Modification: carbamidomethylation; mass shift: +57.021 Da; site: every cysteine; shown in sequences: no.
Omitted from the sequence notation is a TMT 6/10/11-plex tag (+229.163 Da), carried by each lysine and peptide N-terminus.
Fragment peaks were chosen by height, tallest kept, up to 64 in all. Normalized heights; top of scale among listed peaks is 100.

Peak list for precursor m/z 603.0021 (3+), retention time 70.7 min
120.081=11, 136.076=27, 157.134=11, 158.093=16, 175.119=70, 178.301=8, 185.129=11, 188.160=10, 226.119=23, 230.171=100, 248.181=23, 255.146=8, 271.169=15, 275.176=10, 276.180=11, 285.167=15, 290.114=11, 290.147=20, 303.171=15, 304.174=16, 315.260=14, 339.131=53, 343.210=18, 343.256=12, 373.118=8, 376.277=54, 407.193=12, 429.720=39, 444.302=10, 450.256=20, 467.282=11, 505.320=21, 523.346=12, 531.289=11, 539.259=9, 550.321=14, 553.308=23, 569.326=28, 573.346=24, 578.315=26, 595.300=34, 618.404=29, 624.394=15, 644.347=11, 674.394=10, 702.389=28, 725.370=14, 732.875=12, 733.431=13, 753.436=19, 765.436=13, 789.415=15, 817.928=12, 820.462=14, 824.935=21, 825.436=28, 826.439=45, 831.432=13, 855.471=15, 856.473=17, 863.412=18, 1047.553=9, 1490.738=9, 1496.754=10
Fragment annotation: 376.28 (y(1)+) | 505.32 (y(2)+) | 618.40 (y(3)+) | 733.43 (y(4)+) | 820.46 (y(5)+) | 553.31 (y(7)++) | 732.88 (y(10)++) | 343.26 (b(1)+) | 444.30 (b(2)+) | 573.35 (b(3)+) | 702.39 (b(4)+) | 831.43 (b(5)+) | 595.30 (b(8)++) | 315.26 (a(1)+) | 674.39 (a(4)+) | 230.17 (whole tag)
Call: LTEEERSDLEK
Chance of being right: 0.99
Modifications: only the fixed ones | Elemental formula: C71[13C]8H133N17[15N]2O28 | Calculated monoisotopic mass: 1805.9777 Da | Precursor error: +3.8 ppm | Explained intensity: 32% | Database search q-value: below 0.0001 | Observed mass: 1805.984 Da | Residues the ladder does not order: none

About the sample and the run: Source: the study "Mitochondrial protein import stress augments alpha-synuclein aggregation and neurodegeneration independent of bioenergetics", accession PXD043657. The sample under study is from Mus musculus. Sample details: material: spinal cord, Triton X-100 insoluble fraction; extract: 0.5% Triton X-100 insoluble fraction. enzyme=trypsin. Spectra were acquired on Orbitrap Fusion Lumos.